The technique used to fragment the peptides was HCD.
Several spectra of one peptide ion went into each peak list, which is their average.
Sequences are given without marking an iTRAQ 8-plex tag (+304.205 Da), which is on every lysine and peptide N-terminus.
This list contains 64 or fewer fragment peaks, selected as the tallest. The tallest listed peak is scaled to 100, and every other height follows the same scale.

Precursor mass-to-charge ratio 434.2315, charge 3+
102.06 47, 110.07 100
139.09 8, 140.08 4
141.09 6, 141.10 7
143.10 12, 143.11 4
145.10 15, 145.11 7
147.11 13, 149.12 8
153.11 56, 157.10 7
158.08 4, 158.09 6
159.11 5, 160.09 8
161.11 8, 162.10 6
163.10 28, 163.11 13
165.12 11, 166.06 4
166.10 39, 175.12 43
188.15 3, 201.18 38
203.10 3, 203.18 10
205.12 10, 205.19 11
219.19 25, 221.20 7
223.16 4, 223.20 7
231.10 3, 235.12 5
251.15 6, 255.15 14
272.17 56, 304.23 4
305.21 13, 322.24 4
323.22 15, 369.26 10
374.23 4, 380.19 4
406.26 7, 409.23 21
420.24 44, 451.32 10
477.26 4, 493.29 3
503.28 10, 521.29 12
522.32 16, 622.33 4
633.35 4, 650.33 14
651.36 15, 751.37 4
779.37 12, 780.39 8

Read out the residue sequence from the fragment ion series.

The precursor ion at m/z 434.2315 carries charge 3+, so its neutral mass is 1299.673 Da.

The y-ion series, read from the C-terminus, with a start of 19.018 (water plus a proton):
y1 175.12: +156.10 = R
y2 272.17: +97.05 = P
y3 409.23: +137.06 = H
y4 522.32: +113.09 = L/I
y5 651.36: +129.04 = E
y6 780.39: +129.03 = E
Mass difference, last y ion to MH+: 520.29 = maybe C + L/I, or D + T, or E + S, after taking off the terminal +304.21; order not shown

b series read N-terminus first; origin at a proton (1.007):
b1 420.24: +419.23 = D with the terminal +304.21
b2 521.29: +101.05 = T
b3 650.33: +129.04 = E
b4 779.37: +129.04 = E

The spectrum matches DTEELHPR, whose calculated mass is 1299.673 Da. Caveat: nothing in these steps tells L from I.

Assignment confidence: near certain
What each peak is: 110.07 immonium H | 272.17 y2+ | 102.06 immonium E | 420.24 b1+ | 175.12 y1+ | 409.23 y3+ | 522.32 y4+ | 651.36 y5+ | 650.33 b3+ | 255.15 y2-NH3+ | 305.21 tag ion | 779.37 b4+ | 521.29 b2+ | 503.28 b2-H2O+ | 205.12 y3++ | 780.39 y6+ | 158.09 y1-NH3+ | 251.15 internal LH | 235.12 internal HP | 633.35 y5-H2O+ | 380.19 internal ELH | 751.37 a4+ | 622.33 a3+ | 223.16 internal LH-CO | 203.10 internal TE-CO | 493.29 a2+ | 231.10 internal TE